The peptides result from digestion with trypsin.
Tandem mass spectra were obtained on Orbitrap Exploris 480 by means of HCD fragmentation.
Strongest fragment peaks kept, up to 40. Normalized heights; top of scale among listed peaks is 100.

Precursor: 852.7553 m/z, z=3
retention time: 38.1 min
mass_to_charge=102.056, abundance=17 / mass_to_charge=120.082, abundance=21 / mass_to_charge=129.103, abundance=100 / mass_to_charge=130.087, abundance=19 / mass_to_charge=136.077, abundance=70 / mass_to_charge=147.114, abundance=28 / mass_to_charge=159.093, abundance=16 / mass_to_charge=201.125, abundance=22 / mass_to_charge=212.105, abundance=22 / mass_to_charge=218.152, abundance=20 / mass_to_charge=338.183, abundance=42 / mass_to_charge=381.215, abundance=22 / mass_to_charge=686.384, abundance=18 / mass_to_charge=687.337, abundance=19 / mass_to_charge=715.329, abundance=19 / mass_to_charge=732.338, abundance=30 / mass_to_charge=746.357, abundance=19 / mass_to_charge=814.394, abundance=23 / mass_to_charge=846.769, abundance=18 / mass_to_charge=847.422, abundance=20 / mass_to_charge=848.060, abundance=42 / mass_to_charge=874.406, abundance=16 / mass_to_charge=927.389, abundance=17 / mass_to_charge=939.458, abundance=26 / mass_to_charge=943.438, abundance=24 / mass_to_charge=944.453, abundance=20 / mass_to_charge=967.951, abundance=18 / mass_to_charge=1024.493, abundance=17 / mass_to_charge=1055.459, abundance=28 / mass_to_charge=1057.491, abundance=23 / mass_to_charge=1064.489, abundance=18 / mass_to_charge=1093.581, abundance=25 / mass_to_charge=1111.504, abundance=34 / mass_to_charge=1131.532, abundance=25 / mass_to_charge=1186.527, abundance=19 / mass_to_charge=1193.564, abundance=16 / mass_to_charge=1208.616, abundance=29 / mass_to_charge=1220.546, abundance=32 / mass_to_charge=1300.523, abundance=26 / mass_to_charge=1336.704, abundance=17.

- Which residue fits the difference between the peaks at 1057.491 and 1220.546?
  Observed difference: 163.055. Matching residue: tyrosine (Y). Residue mass: 163.063.

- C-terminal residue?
  K, that is, lysine.

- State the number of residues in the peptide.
  Its length is 20 residues.

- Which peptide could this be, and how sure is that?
  RYMYTVENYKDLEEVLEYAK - 99%

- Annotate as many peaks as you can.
  y1-H2O at 129.103 | immonium Y at 136.077 | b9 at 1220.546 | b11 2+ at 732.338 | y10 at 1208.616 | y1 at 147.114 | y9 at 1093.581 | b7 at 943.438 | b6 at 814.394 | b8 at 1057.491 | y2-NH3 at 201.125 | y3 at 381.215 | y2 at 218.152 | a5 at 687.337 | b5 at 715.329 | y1-NH3 at 130.087 | y11 at 1336.704 | immonium E at 102.056

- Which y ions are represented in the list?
  y1, y2, y3, y9, y10 and y11.

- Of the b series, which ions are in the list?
  b5, b6, b7, b8, b9 and b11.

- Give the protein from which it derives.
  Outer membrane protein assembly factor BamD (C3Y92_10390, A0A4V0YQV4, Solidesulfovibrio carbinolicus), residues 192 to 211.